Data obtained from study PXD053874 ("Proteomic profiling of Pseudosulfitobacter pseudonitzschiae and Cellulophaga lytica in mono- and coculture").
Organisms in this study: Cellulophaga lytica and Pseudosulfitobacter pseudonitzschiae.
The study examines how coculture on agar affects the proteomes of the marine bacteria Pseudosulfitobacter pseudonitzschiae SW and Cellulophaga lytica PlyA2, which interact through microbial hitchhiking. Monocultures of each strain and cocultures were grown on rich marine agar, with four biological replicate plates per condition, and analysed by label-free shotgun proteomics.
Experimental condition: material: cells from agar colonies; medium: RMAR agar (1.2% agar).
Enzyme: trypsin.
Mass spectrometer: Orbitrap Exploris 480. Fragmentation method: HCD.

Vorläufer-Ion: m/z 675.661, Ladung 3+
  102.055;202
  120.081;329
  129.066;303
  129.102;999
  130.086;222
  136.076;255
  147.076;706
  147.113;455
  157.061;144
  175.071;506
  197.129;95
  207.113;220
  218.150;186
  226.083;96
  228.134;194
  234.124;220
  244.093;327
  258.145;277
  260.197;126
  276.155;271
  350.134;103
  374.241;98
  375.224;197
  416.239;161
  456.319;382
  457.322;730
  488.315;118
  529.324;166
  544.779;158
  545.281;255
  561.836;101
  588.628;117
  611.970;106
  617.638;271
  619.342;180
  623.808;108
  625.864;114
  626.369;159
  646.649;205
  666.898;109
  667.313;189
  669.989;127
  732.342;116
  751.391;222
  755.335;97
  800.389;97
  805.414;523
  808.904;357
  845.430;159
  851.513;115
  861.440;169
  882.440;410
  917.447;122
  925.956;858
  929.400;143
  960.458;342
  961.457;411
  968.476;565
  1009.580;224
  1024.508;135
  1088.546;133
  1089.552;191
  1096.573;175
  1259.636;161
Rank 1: SSSFDNKYKYGEMLVEK (confidence 0.99)
Theoretical neutral mass: 2023.9561 Da
Matched intensity: 61%
Cleavages seen: 12 of 16
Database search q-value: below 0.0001
From protein: GTP cyclohydrolase 1 (folE, F0RGD1)
Residues: 90-106
Protein's organism: Cellulophaga lytica
Precursor neutral mass: 2023.961 Da
Order not shown by the fragments: N6-K7, G11-L14
Marked peaks:
  102.055;202 immonium E
  120.081;329 immonium F
  129.066;303 none
  129.102;999 y1-H2O
  130.086;222 y1-NH3
  136.076;255 immonium Y
  147.076;706 a2
  147.113;455 y1
  157.061;144 b2-H2O
  175.071;506 b2
  197.129;95 none
  207.113;220 none
  218.150;186 none
  226.083;96 none
  228.134;194 none
  234.124;220 none
  244.093;327 b3-H2O
  258.145;277 y2-H2O
  260.197;126 none
  276.155;271 y2
  350.134;103 internal-SFD
  374.241;98 none
  375.224;197 y3
  416.239;161 none
  456.319;382 none
  457.322;730 none
  488.315;118 none
  529.324;166 none
  544.779;158 none
  545.281;255 none
  561.836;101 none
  588.628;117 y14+++
  611.970;106 none
  617.638;271 y15+++
  619.342;180 none
  623.808;108 none
  625.864;114 none
  626.369;159 none
  646.649;205 y16+++
  666.898;109 none
  667.313;189 none
  669.989;127 prec-NH3+++
  732.342;116 none
  751.391;222 y12++
  755.335;97 none
  800.389;97 y13-NH3++
  805.414;523 y7
  808.904;357 y13++
  845.430;159 none
  851.513;115 none
  861.440;169 none
  882.440;410 y14++
  917.447;122 y15-NH3++
  925.956;858 y15++
  929.400;143 b8
  960.458;342 y16-H2O++
  961.457;411 none
  968.476;565 y8
  1009.580;224 none
  1024.508;135 none
  1088.546;133 none
  1089.552;191 none
  1096.573;175 y9
  1259.636;161 y10